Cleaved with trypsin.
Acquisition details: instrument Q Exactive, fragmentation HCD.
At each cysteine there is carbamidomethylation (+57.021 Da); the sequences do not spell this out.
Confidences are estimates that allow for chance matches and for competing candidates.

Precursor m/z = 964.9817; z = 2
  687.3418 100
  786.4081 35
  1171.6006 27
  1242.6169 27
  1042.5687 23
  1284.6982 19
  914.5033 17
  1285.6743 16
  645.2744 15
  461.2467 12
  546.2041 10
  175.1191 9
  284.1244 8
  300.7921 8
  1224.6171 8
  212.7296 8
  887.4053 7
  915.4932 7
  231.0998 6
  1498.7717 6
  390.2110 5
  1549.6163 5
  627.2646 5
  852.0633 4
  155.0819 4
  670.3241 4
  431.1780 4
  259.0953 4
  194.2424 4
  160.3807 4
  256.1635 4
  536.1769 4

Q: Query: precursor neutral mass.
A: 1927.949 Da, where the mass equals 2 times (m/z − 1.00728).

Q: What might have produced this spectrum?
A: ATEEDVLEQKVPEATNR - secure, 99%

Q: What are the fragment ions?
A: 687.3418 -> y6, 786.4081 -> y7, 1171.6006 -> y10, 1242.6169 -> b11, 1042.5687 -> y9, 1284.6982 -> y11, 914.5033 -> y8, 645.2744 -> b6, 461.2467 -> y4, 546.2041 -> b5, 175.1191 -> y1, 284.1244 -> b3-18, 1224.6171 -> b11-18, 887.4053 -> b8, 231.0998 -> TE internal, 1498.7717 -> y13, 390.2110 -> y3, 627.2646 -> b6-18, 155.0819 -> b2-18, 670.3241 -> y6-17, 431.1780 -> b4

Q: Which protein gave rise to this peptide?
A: Antithrombin-III (rCG_45963, A6ID68), residues 31 to 47 (shared; other genes: 1).